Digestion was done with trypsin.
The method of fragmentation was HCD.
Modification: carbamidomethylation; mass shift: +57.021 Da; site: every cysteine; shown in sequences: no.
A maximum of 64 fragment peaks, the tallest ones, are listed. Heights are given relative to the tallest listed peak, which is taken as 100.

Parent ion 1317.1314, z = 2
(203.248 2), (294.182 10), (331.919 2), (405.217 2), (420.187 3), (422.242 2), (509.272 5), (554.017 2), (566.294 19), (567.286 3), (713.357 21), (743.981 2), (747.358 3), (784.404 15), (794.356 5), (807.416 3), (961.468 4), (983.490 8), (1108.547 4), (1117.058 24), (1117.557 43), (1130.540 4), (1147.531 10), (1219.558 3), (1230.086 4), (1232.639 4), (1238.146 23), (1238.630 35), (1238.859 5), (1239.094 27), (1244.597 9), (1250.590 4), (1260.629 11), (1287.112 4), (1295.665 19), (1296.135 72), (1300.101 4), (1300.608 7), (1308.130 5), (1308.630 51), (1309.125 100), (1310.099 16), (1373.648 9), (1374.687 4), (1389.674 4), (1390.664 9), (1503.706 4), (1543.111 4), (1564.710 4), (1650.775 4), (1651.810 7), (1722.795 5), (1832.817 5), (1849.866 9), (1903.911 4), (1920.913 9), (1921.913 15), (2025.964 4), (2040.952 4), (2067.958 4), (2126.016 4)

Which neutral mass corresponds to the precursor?
2632.248 Da [(m/z − 1.00728) × 2].

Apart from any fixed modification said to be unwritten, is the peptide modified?
Yes. Present: carbamylation on the N-terminus.

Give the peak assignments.
294.182 (y2), 422.242 (y3), 509.272 (y4), 566.294 (y5), 713.357 (y6), 784.404 (y7), 983.490 (y9), 1244.597 (y11), 1373.648 (y12), 1117.058 (y19(2+)), 1147.531 (b9), 1260.629 (b10), 1389.674 (b11), 1503.706 (b12), 1650.775 (b13), 1849.866 (b15), 1920.913 (b16), 2067.958 (b17), 405.217 (y3-NH3), 1108.547 (y19-NH3(2+)), 1832.817 (b15-NH3), 1903.911 (b16-NH3), 1308.130 (p-H2O(2+)), 1308.630 (p-NH3(2+)), 420.187 (FGSQ internal), 1117.557 (y19(2+) isotope), 1309.125 (p-NH3(2+) isotope), 1921.913 (b16 isotope)

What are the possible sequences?
[Carbamyl]-DIEPRTTYQIENFAQAFGSQFK
Match probability: 99%

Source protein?
Zinc finger protein 281 (ZNF281, Q9Y2X9), residues 819 to 840.

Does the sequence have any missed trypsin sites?
1: after R5.